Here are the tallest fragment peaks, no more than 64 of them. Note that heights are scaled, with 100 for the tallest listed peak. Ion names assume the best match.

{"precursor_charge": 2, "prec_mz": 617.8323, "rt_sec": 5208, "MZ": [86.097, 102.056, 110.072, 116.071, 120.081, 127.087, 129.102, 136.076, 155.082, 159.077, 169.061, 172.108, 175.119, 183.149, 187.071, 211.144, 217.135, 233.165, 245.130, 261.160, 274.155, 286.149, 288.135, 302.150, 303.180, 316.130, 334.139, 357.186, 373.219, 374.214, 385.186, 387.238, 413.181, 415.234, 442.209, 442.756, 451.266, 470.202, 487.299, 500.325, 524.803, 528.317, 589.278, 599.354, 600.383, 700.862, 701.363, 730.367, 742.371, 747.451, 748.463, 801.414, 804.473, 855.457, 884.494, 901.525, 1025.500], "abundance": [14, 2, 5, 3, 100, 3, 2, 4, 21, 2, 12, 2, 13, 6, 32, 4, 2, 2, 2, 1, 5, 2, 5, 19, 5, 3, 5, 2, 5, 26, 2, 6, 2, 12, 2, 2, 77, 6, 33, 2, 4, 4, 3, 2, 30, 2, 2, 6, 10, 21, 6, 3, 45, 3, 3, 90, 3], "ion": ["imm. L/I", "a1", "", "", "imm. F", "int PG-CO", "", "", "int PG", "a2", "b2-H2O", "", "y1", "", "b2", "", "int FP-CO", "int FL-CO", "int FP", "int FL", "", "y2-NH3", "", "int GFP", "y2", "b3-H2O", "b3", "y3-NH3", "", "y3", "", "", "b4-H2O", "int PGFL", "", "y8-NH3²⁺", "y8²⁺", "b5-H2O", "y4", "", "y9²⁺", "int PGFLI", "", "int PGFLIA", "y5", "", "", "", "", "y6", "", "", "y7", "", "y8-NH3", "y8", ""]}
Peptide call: EGFPGFLIAQR 0.99
Chemical formula: C58H87N15O15; Calculated mass: 1233.6506 Da; Mass error: -0.5 ppm; Intensity explained: 87%; Bonds covered: 9 of 10; Stretches of unproven order: E1-G2

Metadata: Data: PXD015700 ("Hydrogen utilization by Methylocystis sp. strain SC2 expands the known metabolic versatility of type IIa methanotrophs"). The sample analysed here came from Methylocystis hydrogenophila. Experimental condition: strain: SC2; material: cells. Cleavage enzyme: trypsin. Measured on Q Exactive.